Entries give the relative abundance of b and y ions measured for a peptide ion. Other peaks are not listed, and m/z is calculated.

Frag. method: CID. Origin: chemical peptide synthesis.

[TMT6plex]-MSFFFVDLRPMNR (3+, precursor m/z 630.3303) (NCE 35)
```
337.182/1 = y5^2+
361.211/2 = b1
393.724/100 = y6^2+
420.202/1 = y3
448.243/1 = b2
517.255/21 = y4
595.311/4 = b3
686.868/6 = b9^2+
721.374/1 = y11^2+
735.394/5 = b10^2+
742.380/9 = b4
764.890/4 = y12^2+
786.440/2 = y6
857.936/8 = b12^2+
889.448/7 = b5
988.516/2 = b6
1103.543/37 = b7
```

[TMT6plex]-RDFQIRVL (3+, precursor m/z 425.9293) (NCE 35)
```
194.139/2 = y3^2+
251.153/8 = b2^2+
387.271/2 = y3
388.716/100 = b4^2+
445.758/2 = y7^2+
500.355/4 = y4
501.298/3 = b2
628.414/1 = y5
775.482/2 = y6
776.425/2 = b4
```

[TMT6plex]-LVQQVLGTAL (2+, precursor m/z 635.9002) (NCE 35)
```
361.208/3 = y4
474.292/6 = y5
570.381/100 = b3
797.508/12 = b5
910.592/12 = b6
```

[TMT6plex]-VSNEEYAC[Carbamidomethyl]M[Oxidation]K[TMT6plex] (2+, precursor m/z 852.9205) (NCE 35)
```
329.239/31 = b1
376.276/28 = y1
416.271/15 = b2
459.225/23 = y5^2+
523.311/10 = y2
530.314/14 = b3
659.356/55 = b4
683.342/27 = y3
688.805/7 = y9^2+
754.379/23 = y4
788.399/100 = b5
917.442/41 = y5
951.462/48 = b6
1022.499/36 = b7
1046.485/32 = y6
1175.527/19 = y7
1182.530/27 = b8
1289.570/17 = y8
1329.565/13 = b9
1376.602/54 = y9
```

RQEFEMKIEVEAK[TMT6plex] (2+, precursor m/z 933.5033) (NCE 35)
```
376.276/28 = y1
447.313/36 = y2
475.232/12 = b7^2+
576.355/89 = y3
690.321/3 = b5
745.869/3 = b12^2+
791.423/6 = y11^2+
804.466/77 = y5
821.361/1 = b6
855.453/13 = y12^2+
917.551/5 = y6
949.456/1 = b7
1045.646/3 = y7
1062.540/95 = b8
1176.686/13 = y8
1290.651/100 = b10
1305.729/1 = y9
1419.694/28 = b11
1490.731/17 = b12
1709.898/30 = y12
```

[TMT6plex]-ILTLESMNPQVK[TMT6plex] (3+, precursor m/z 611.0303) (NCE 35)
```
343.254/2 = b1
350.731/100 = y4^2+
376.276/47 = y1
407.753/14 = y5^2+
456.338/3 = b2
473.273/3 = y6^2+
475.344/36 = y2
516.789/2 = y7^2+
557.386/10 = b3
581.310/1 = y8^2+
603.403/6 = y3
670.470/43 = b4
700.456/51 = y4
799.513/14 = b5
814.498/9 = y5
886.545/13 = b6
1017.585/11 = b7
1131.628/31 = b8
```

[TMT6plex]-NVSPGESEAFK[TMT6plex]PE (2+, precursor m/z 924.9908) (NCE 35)
```
344.213/8 = b1
443.282/9 = b2
530.314/16 = b3
602.371/3 = y3
684.388/1 = b5
749.440/4 = y4
802.938/100 = b11^2+
813.430/7 = b6
820.477/5 = y5
851.464/3 = b12^2+
900.462/2 = b7
949.519/1 = y6
1029.505/6 = b8
1036.551/6 = y7
1100.542/5 = b9
1165.594/1 = y8
1222.615/1 = y9
1247.611/6 = b10
1319.668/23 = y10
1406.700/14 = y11
1505.769/4 = y12
1604.868/1 = b11
```

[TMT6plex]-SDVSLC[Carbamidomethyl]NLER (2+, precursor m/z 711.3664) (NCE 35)
```
304.162/2 = y2
317.202/10 = b1
417.246/4 = y3
432.229/100 = b2
446.221/2 = y7^2+
531.298/25 = b3
618.330/22 = b4
691.319/9 = y5
731.414/21 = b5
804.403/9 = y6
891.444/43 = b6
990.504/88 = y8
1005.487/19 = b7
1105.531/12 = y9
1118.571/16 = b8
1247.614/43 = b9
```